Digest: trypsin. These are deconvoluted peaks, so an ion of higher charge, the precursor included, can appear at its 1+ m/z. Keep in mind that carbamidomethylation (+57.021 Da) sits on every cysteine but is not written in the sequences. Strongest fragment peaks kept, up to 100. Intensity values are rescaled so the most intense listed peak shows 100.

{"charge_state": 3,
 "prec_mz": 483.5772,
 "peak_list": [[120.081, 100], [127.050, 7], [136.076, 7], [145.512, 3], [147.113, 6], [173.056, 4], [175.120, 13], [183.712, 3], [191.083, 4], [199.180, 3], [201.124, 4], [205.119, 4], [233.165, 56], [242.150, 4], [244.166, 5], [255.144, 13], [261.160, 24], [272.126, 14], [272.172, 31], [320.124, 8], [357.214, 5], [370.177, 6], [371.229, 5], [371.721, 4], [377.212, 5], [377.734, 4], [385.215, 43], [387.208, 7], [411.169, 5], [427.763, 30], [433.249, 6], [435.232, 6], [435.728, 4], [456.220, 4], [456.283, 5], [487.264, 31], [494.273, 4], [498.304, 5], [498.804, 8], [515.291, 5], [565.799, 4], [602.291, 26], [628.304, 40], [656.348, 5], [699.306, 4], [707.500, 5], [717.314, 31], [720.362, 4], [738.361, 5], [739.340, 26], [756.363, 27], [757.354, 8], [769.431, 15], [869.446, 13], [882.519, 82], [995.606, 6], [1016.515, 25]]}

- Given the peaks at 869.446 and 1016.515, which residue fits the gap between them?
  Observed 147.069, residue mass 147.068, matched to phenylalanine (F).

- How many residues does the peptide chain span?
  It has 13 residues.

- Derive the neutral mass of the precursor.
  1447.710 Da, calculated as (m/z − 1.00728) × 3.

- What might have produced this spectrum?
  {"GDFIFIQGSHEAK": "99%"}

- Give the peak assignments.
  immonium F: 120.081
y1: 147.113
b2: 173.056
y2-NH3: 201.124
b3: 320.124
y8²⁺: 435.232
y6: 628.304
y7-NH3: 739.340
y7: 756.363
y8: 869.446
y9: 1016.515